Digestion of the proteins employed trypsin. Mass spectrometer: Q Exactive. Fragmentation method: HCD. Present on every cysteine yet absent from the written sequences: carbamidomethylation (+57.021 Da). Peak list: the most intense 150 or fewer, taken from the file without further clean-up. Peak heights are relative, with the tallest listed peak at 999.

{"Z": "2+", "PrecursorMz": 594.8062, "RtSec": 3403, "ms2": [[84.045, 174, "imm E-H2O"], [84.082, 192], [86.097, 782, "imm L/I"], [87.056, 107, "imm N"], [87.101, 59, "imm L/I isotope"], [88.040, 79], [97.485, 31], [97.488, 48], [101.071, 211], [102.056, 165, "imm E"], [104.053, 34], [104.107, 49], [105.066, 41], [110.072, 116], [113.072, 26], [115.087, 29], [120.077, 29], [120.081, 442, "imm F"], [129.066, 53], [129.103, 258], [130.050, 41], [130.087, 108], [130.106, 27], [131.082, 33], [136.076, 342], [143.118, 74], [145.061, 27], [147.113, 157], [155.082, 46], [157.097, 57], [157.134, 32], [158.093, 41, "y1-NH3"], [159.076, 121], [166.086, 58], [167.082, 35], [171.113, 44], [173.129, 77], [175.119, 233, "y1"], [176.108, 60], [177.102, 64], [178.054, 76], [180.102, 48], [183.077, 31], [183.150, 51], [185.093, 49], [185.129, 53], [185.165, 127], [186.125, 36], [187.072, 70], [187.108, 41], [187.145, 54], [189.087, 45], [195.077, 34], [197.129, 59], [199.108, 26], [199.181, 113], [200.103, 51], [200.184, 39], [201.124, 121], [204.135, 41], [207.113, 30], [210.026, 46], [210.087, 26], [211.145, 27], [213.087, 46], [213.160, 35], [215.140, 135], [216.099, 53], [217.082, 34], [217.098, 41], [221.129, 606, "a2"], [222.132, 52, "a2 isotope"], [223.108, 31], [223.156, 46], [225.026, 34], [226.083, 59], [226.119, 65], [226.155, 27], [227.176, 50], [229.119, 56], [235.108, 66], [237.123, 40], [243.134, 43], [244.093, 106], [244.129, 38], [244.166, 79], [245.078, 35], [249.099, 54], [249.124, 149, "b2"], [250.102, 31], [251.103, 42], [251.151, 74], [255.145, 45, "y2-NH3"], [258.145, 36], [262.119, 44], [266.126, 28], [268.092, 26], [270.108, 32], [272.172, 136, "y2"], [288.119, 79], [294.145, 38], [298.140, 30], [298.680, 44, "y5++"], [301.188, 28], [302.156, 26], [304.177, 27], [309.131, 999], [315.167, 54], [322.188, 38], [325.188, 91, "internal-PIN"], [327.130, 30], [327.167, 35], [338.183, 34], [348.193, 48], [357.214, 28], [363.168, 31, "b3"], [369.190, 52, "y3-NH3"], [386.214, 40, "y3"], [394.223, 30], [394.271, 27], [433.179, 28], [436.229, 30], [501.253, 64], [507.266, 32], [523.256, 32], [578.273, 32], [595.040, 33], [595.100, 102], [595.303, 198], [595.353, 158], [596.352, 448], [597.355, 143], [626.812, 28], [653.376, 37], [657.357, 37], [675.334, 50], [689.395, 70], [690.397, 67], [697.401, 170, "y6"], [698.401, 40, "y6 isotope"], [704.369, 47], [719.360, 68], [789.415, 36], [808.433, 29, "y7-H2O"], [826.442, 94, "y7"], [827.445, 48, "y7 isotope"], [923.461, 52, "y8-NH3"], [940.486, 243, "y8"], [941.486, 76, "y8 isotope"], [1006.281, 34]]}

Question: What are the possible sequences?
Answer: TFNETPINPR
Estimated confidence: 0.99